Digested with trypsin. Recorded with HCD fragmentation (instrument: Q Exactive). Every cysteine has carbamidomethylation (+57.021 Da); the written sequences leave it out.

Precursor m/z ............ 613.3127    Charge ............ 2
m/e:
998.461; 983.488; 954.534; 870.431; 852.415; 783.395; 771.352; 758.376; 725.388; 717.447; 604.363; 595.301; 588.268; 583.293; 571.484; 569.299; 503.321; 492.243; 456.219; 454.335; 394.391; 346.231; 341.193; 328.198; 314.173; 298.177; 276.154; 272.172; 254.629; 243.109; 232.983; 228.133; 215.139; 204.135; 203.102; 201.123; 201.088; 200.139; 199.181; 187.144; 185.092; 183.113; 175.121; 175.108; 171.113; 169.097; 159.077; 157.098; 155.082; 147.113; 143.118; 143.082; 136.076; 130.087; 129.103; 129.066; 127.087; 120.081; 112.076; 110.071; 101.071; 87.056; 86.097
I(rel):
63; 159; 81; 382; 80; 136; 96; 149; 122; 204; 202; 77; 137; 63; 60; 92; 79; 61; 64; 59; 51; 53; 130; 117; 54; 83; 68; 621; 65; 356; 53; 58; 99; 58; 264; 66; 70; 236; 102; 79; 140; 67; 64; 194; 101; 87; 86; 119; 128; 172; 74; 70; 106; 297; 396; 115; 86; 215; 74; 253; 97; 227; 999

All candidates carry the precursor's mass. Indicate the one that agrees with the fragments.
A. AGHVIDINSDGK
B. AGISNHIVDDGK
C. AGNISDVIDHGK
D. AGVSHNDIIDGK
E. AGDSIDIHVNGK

Answer: C, AGNISDVIDHGK.

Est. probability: 99%
Identified fragments:
- immonium L/I, 86.097
- immonium N, 87.056
- a2, 101.071
- immonium H, 110.071
- b2, 129.066
- y1-H2O, 129.103
- y1-NH3, 130.087
- y1, 147.113
- y2, 204.135
- b3, 243.109
- y3, 341.193
- y4, 456.219
- y5, 569.299
- y7, 783.395
- y8-H2O, 852.415
- y8, 870.431